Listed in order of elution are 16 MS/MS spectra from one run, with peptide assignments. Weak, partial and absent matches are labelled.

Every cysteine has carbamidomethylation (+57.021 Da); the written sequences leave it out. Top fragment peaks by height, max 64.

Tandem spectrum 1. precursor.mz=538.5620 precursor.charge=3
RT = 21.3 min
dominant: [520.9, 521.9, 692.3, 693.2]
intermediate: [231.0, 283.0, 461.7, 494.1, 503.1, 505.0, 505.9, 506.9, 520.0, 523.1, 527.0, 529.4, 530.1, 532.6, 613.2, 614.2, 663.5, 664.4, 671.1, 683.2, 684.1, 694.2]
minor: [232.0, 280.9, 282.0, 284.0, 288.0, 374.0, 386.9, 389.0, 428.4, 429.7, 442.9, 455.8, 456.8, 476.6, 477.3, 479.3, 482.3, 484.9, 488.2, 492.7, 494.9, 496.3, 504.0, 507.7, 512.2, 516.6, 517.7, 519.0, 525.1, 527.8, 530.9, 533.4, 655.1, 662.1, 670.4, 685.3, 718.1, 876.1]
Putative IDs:
1. LCHM(ox)TLSHDNTGPD	98%
Identified fragments: 231.0 is y(2) +PD, 503.1 is y(5) +NTG, 613.2 is b(10)++, 692.3 is b(12)++ +TG, 683.2 is b(12)-H2O++, 530.1 is a(4), 532.6 is parent-H2O+++, 504.0 is y(5) 13C

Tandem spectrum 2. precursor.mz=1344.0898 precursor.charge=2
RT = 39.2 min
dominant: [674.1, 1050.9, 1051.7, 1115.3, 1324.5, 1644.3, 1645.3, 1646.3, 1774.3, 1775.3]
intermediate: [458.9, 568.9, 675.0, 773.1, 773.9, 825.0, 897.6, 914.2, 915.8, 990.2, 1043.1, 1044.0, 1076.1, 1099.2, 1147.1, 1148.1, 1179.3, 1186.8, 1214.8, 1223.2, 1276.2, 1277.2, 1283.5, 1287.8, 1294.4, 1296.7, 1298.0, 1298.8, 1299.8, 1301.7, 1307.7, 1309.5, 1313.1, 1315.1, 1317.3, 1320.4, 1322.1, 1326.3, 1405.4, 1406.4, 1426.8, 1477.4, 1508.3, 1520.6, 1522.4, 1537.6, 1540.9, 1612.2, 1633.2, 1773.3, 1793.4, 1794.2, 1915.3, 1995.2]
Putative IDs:
1. EEAEQPTEEPAAEEASSEVPAEKTE	99%
Identified fragments: 674.1 is y(6), 773.1 is y(7) +V, 1076.1 is y(10) +SSE, 1147.1 is y(11) +A, 1276.2 is y(12) +E, 1405.4 is y(13) +E, 1644.3 is y(16) +PAA, 1050.9 is y(20)++, 1115.3 is y(21)++ +Q, 1179.3 is y(22)++ +E, 1214.8 is y(23)++ +A, 458.9 is b(4), 914.2 is b(8), 1043.1 is b(9) +E, 568.9 is b(5)-H2O, 1522.4 is b(14)-H2O, 675.0 is y(6) 13C, 1277.2 is y(12) 13C

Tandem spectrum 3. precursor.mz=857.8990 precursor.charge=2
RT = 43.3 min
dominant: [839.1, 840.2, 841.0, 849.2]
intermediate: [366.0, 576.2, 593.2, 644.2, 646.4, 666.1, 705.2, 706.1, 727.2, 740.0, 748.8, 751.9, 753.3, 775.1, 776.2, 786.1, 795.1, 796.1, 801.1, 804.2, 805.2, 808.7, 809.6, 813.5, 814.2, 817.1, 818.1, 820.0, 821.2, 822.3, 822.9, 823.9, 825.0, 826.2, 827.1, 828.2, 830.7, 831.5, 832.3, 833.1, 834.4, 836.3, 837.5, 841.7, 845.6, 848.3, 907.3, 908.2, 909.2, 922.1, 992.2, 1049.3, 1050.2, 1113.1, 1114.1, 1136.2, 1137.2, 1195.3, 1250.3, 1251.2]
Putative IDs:
1. AFFVNSGSEAN(deam)DTQVK	65%
2. AFFVNSGSEANDTQ(deam)VK	30%
Positional isomers that this scan does not fully resolve.
Identified fragments for the leading candidate: 776.2 is y(7), 1049.3 is y(10) +GSE, 1250.3 is y(12) +NS, 748.8 is y(14)++ +FV, 366.0 is b(3) +AFF, 666.1 is b(6) +VNS, 922.1 is b(9)-NH3, 705.2 is y(6) or b(7)-H2O, 849.2 is parent-H2O++, 1050.2 is y(10) 13C, 1251.2 is y(12) 13C

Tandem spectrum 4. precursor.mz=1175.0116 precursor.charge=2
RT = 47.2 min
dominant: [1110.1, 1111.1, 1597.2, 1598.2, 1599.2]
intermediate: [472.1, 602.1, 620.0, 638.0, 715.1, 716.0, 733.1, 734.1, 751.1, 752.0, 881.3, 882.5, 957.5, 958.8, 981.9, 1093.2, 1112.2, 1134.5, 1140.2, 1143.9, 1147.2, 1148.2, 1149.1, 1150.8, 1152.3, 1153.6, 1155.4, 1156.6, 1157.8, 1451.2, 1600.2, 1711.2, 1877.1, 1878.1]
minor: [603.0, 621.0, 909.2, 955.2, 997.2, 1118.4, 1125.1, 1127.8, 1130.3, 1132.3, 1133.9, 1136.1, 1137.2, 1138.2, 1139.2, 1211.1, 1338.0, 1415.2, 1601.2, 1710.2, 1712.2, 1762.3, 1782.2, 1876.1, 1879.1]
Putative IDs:
1. SSTYQAIPCESQSCNYPDLK isolated at M+1	30%
Identified fragments: 472.1 is y(4), 909.2 is y(7) +CNY, 1597.2 is y(13), 955.2 is y(16)++ +QAI, 638.0 is b(6), 751.1 is b(7) +I, 1137.2 is b(10) +PCE, 620.0 is b(6)-H2O, 733.1 is b(7)-H2O, 752.0 is b(7) 13C, 1138.2 is b(10) 13C, 1598.2 is y(13) 13C

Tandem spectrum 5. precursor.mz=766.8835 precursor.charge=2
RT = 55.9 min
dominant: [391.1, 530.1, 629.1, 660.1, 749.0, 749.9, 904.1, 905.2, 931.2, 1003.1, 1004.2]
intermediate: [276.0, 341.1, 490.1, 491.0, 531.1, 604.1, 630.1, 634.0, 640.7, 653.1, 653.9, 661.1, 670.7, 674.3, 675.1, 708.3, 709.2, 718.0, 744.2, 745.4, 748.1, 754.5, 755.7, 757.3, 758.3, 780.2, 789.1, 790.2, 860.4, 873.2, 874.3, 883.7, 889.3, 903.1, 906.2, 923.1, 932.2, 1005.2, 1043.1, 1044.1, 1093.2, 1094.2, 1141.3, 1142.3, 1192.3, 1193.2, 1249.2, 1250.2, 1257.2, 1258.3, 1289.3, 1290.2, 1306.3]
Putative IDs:
1. IAVDMVN(deam)EGIVDTR	98%
Identified fragments: 276.0 is y(2) +TR, 391.1 is y(3) +D, 490.1 is y(4) +V, 660.1 is y(6) +GI, 789.1 is y(7) +E, 904.1 is y(8) +N(deam), 1003.1 is y(9) +V, 1249.2 is y(11) +DM, 530.1 is b(5), 629.1 is b(6) +V, 744.2 is b(7) +N(deam), 873.2 is b(8) +E, 1043.1 is b(10) +GI, 1142.3 is b(11) +V, 1257.2 is b(12) +D, 491.0 is y(4) 13C, 531.1 is b(5) 13C, 661.1 is y(6) 13C, 790.2 is y(7) 13C, 874.3 is b(8) 13C, 905.2 is y(8) 13C, 1250.2 is y(11) 13C, 1258.3 is b(12) 13C

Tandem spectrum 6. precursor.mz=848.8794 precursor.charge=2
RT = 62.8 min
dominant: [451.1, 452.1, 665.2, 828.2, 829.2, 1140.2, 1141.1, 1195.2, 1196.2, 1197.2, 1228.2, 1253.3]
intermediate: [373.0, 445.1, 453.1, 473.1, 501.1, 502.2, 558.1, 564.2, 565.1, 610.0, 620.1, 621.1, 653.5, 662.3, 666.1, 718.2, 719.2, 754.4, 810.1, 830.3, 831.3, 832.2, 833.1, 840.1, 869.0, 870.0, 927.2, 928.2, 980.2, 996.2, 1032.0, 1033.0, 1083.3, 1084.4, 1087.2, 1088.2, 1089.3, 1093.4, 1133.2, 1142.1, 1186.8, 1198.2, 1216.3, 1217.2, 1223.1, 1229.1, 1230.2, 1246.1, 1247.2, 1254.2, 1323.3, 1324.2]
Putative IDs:
1. SDDYECVYTIYIR	99%
Identified fragments: 451.1 is y(3) +YIR, 564.2 is y(4) +I, 665.2 is y(5) +T, 828.2 is y(6) +Y, 927.2 is y(7) +V, 1087.2 is y(8) +C, 1216.3 is y(9) +E, 610.0 is b(5), 869.0 is b(7) +CV, 1032.0 is b(8) +Y, 1133.2 is b(9) +T, 1246.1 is b(10) +I, 1228.2 is b(10)-H2O, 452.1 is y(3) 13C, 565.1 is y(4) 13C, 666.1 is y(5) 13C, 829.2 is y(6) 13C, 870.0 is b(7) 13C, 1033.0 is b(8) 13C, 1217.2 is y(9) 13C, 1229.1 is b(10)-H2O 13C, 1247.2 is b(10) 13C

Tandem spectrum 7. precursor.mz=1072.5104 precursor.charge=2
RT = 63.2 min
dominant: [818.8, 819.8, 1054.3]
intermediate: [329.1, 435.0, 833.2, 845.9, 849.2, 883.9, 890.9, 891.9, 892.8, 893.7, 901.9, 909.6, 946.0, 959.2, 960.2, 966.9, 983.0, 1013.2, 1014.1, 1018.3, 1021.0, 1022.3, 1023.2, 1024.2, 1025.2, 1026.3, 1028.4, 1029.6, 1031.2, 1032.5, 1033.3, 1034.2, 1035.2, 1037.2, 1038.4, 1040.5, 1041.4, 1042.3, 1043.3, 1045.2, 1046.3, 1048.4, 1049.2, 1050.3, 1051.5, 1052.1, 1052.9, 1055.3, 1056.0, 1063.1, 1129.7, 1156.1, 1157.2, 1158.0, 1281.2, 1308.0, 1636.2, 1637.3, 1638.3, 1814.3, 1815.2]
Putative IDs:
1. LFVFPPQSSSGFGSSSSDPGR isolated at M+1	50%
Identified fragments: 329.1 is y(3) +PGR, 849.2 is y(9), 818.8 is y(17)++, 1129.7 is b(11)-H2O, 1063.1 is parent-H2O++

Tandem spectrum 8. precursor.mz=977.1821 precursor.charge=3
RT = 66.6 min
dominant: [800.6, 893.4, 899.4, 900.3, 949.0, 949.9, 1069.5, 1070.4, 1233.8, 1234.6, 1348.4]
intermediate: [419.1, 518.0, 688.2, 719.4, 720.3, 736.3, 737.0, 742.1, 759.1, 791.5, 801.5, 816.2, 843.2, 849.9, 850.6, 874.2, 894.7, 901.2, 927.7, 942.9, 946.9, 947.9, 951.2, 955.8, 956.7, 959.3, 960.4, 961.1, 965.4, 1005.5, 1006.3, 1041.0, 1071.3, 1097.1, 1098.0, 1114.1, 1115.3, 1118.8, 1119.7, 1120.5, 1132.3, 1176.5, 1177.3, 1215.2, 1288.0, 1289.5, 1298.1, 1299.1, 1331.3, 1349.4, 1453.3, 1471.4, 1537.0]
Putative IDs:
1. SM(ox)TQNN(deam)VGALVVVKPGEQTSIAGIITER	45%
2. SM(ox)TQN(deam)NVGALVVVKPGEQTSIAGIITER	35%
Positional isomers that this scan does not fully resolve.
Identified fragments for the leading candidate: 736.3 is y(14)++, 800.6 is y(15)++ +K, 849.9 is y(16)++ +V, 949.0 is y(18)++ +VV, 1041.0 is y(20)++ +AL, 1069.5 is y(21)++ +G, 1233.8 is y(24)++ +NN(deam)V, 1298.1 is y(25)++ +Q, 1348.4 is y(26)++ +T, 1132.3 is b(11), 688.2 is y(6) or y(13)++, 899.4 is y(17)++ or y(26)+++, 1005.5 is y(19)++ or a(10)

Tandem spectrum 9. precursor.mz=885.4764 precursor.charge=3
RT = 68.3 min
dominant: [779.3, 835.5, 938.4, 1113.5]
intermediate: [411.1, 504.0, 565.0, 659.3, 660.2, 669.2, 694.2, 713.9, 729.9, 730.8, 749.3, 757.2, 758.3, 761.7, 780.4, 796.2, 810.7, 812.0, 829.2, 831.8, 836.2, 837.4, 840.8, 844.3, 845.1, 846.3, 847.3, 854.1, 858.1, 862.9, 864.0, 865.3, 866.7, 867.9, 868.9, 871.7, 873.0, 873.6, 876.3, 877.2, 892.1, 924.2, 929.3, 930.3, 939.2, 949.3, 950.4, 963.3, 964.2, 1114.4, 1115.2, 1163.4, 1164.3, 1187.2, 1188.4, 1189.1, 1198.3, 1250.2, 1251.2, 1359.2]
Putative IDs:
1. ESLTVARPPEVSAPDAAALPVAALTAH	90%
Identified fragments: 779.3 is y(8), 659.3 is y(14)++, 1163.4 is y(24)++, 846.3 is b(17)++, 938.4 is b(19)++ +AL, 1250.2 is b(26)++, 892.1 is y(19)-H2O++, 873.0 is b(18)-H2O++, 780.4 is y(8) 13C

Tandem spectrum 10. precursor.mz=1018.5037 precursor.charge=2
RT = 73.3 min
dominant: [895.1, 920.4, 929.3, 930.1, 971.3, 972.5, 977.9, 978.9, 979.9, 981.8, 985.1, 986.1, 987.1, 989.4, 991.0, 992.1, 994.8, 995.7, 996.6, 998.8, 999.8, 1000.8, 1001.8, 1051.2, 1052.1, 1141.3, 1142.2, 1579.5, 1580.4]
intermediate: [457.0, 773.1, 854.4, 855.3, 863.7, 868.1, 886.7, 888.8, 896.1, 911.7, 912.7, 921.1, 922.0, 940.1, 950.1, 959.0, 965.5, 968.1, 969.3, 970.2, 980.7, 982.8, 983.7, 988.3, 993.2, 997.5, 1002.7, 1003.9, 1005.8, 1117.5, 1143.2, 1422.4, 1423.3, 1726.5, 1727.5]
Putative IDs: no reliable match

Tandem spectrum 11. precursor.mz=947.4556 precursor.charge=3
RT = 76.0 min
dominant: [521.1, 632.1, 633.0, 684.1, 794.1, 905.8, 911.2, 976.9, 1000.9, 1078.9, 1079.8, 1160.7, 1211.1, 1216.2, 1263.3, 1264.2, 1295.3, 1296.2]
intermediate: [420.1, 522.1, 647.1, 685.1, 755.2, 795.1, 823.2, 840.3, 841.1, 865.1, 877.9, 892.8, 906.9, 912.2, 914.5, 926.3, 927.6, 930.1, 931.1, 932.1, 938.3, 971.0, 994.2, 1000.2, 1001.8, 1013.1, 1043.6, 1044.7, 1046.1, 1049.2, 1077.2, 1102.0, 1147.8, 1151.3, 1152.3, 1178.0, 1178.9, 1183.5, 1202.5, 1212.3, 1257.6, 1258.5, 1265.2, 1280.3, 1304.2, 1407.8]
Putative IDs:
1. PLIMALSNPTLQSECTAEEAYTWSK	90%
Identified fragments: 420.1 is y(3) +WSK, 521.1 is y(4) +T, 755.2 is y(6) +AY, 1013.1 is y(8) +EE, 1000.9 is y(17)++, 840.3 is b(8), 914.5 is b(17)++, 1043.6 is b(19)++ +EE, 1078.9 is b(20)++ +A, 1160.7 is b(21)++ +Y, 1211.1 is b(22)++ +T, 1304.2 is b(23)++ +W, 684.1 is y(5) or b(13)++, 1151.3 is b(11) or b(21)-H2O++, 522.1 is y(4) 13C

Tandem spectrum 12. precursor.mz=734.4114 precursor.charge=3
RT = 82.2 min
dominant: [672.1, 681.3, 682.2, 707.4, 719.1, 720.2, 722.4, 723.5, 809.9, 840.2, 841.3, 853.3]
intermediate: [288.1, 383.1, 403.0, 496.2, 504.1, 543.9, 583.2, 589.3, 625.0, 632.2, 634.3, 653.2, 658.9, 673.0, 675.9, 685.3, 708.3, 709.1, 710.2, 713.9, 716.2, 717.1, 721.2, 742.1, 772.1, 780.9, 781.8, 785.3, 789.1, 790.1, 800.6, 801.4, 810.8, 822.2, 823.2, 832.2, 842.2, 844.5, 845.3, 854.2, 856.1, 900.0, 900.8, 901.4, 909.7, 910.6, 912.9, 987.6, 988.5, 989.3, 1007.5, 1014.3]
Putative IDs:
1. VALVLSGSLPSPFTISQTDLR	99%
Identified fragments: 288.1 is y(2) +LR, 403.0 is y(3) +D, 504.1 is y(4) +T, 632.2 is y(5) +Q, 719.1 is y(6) +S, 832.2 is y(7) +I, 589.3 is y(10)++ +PFT, 681.3 is y(12)++ +PS, 809.9 is y(15)++ +GSL, 853.3 is y(16)++ +S, 909.7 is y(17)++ +L, 383.1 is b(4), 496.2 is b(5) +L, 583.2 is b(6) +S, 685.3 is b(14)++, 742.1 is b(15)++ +I, 785.3 is b(16)++ +S, 900.0 is b(18)++ +QT, 840.2 is b(9) or b(17)-H2O++, 720.2 is y(6) 13C

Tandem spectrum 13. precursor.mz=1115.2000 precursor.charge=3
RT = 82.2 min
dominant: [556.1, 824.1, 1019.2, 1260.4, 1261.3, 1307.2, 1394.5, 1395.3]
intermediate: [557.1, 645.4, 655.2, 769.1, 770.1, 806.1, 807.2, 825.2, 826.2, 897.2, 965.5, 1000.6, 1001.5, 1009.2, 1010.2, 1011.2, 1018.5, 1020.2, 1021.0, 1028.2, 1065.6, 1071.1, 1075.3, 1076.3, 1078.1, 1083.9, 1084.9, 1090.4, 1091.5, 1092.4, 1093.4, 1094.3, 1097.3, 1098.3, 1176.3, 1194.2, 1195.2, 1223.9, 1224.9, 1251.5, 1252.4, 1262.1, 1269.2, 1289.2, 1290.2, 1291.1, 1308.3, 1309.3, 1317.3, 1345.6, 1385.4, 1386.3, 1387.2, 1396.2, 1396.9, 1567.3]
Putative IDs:
1. APIGVGDTIPDGTLPYFDENDQMQNVSIHSL	90%
Identified fragments: 556.1 is y(5), 655.2 is y(6) +V, 769.1 is y(7) +N, 897.2 is y(8) +Q, 1028.2 is y(9) +M, 1385.4 is y(12) +NDQ, 1019.2 is y(17)++, 1260.4 is y(22)++, 824.1 is b(9), 1194.2 is b(13), 1307.2 is b(14) +L, 1094.3 is b(21)++, 1223.9 is b(23)++ +QM, 1394.5 is b(26)++ +QNV, 1251.5 is y(22)-H2O++, 806.1 is b(9)-H2O, 1176.3 is b(13)-H2O, 1075.3 is y(18)++ or b(12)-H2O, 557.1 is y(5) 13C, 770.1 is y(7) 13C, 807.2 is b(9)-H2O 13C, 825.2 is b(9) 13C, 1308.3 is b(14) 13C

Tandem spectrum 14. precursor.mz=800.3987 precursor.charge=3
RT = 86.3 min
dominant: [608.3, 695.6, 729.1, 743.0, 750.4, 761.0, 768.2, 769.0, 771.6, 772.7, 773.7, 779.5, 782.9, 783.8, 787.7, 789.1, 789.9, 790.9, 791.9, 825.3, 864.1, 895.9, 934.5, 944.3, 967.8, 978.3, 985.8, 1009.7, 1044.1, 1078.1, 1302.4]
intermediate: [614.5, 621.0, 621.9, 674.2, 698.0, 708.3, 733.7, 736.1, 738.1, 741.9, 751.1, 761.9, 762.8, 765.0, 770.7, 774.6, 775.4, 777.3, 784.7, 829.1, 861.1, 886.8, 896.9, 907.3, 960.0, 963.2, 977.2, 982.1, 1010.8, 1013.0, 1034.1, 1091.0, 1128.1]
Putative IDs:
1. CLTPLSALEGECGFLAANLYAK isolated at M+1	90%
Identified fragments: 608.3 is y(5), 750.4 is y(7) +AA, 614.5 is y(11)++, 864.1 is y(16)++, 907.3 is y(17)++ +S, 1013.0 is y(19)++ +PL, 825.3 is b(15)++, 895.9 is b(17)++ +AA, 1009.7 is b(19)++ +NL, 1091.0 is b(20)++ +Y

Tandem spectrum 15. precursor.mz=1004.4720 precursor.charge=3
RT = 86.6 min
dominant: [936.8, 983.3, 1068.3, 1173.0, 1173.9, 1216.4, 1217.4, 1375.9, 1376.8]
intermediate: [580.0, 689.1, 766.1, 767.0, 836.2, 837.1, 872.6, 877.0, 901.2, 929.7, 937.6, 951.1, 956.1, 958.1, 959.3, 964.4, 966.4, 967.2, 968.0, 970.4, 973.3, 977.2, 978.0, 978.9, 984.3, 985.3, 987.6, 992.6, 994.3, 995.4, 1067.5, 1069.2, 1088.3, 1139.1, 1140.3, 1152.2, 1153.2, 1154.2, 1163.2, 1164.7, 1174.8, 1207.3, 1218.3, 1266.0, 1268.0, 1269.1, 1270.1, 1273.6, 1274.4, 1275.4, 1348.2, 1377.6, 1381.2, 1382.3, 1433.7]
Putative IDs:
1. LM(ox)GFDSPIFN(deam)ALAHVLDSDDFPSSGVDK	90%
Identified fragments: 689.1 is y(7), 836.2 is y(8) +F, 951.1 is y(9) +D, 1153.2 is y(11) +SD, 1381.2 is y(13) +LD, 901.2 is y(17)++, 936.8 is y(18)++ +A, 994.3 is y(19)++ +N(deam), 1068.3 is y(20)++ +F, 1173.0 is y(22)++ +PI, 1216.4 is y(23)++ +S, 1375.9 is y(26)++ +GFD, 580.0 is b(5), 877.0 is b(8) +SPI, 1139.1 is b(10) +FN(deam), 766.1 is b(14)++, 929.7 is b(17)++ +VLD, 973.3 is b(18)++ +S, 1088.3 is b(20)++ +DD, 964.4 is b(18)-H2O++, 1154.2 is y(11) 13C, 1382.3 is y(13) 13C

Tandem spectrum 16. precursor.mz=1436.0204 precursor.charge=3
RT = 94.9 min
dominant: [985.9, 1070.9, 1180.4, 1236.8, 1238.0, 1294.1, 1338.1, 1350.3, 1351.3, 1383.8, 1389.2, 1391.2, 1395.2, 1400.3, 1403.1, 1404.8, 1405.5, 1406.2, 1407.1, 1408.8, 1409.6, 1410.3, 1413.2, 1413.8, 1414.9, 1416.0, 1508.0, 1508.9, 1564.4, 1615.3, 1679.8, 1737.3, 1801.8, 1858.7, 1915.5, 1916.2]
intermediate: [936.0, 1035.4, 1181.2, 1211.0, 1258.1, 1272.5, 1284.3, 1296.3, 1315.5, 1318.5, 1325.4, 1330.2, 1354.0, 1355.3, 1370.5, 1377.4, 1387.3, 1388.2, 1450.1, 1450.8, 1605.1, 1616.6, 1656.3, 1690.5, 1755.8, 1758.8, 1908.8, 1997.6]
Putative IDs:
1. M(ox)DVIDLEDETIDAEILNSMAVTNEHFQTALGQSNPSALR isolated at M+2	55%
2. M(ox)DVIDLEDETIDAEILN(deam)SMAVTNEHFQTALGQSNPSALR isolated at M+1	30%
The extra dalton could be deamidation or an isotope peak.
Identified fragments for the leading candidate: 1755.8 is y(16), 1035.4 is y(19)++ +VTN, 1070.9 is y(20)++ +A, 1180.4 is y(22)++ +SM, 1294.1 is y(24)++ +LN, 1350.3 is y(25)++ +I, 1414.9 is y(26)++ +E, 1450.1 is y(27)++ +A, 1508.0 is y(28)++ +D, 1564.4 is y(29)++ +I, 1615.3 is y(30)++ +T, 1737.3 is y(32)++ +DE, 1801.8 is y(33)++ +E, 1915.5 is y(35)++ +DL, 1405.5 is b(12), 1272.5 is b(11)-H2O

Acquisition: Untargeted LC-MS runs of samples labelled Opuntia (prickly pear cactus), in two groups coded E and EndoR that were acquired on different occasions. Protein digestion was performed with trypsin. Method used for fragmentation: CID. Fragment masses are of low resolution, good to about 0.5 m/z.